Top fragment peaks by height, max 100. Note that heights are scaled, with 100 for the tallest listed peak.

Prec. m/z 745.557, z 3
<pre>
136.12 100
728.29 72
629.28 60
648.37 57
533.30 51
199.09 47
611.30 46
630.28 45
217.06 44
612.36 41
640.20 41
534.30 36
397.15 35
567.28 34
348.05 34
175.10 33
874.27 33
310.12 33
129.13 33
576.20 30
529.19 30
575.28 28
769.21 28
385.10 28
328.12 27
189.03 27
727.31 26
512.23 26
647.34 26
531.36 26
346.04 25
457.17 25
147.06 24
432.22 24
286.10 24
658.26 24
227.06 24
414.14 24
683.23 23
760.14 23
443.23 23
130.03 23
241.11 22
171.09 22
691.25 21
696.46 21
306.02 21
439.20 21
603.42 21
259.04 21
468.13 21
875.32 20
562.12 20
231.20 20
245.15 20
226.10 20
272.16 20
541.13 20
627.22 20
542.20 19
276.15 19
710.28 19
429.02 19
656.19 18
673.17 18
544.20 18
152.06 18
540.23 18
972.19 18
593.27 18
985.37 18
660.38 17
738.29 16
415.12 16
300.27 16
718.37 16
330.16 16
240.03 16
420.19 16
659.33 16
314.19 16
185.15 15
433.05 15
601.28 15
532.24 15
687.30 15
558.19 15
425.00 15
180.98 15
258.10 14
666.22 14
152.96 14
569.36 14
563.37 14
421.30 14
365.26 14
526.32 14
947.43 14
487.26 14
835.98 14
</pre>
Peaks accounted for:
- y1-H2O, 129.13
- y1, 147.06
- a2, 189.03
- b2-H2O, 199.09
- b2, 217.06
- y2, 276.15
- b3-H2O, 328.12
- b3, 346.04
- y4-H3PO4, 512.23
- b5-H2O, 558.19
- b5, 576.20
- b6-H2O, 673.17
- b6 or b12++, 691.25
Assignment: ESEDDDSEEESEEDS(ph)S(ph)EK (prob. 55%); else ESEDDDSEEES(ph)EEDSS(ph)EK (prob. 25%); else ESEDDDSEEES(ph)EEDS(ph)SEK (prob. 20%)
Source protein: 17S U2 SnRNP complex component HTATSF1 (Htatsf1, Q8BGC0) | Protein positions: 537-554 | Protein's organism: Mus musculus | Neutral mass: 2233.649 Da

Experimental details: Organism: Mus musculus. The data come from Orbitrap Fusion Lumos. Low-resolution MS/MS; allow 0.5 m/z on fragment masses.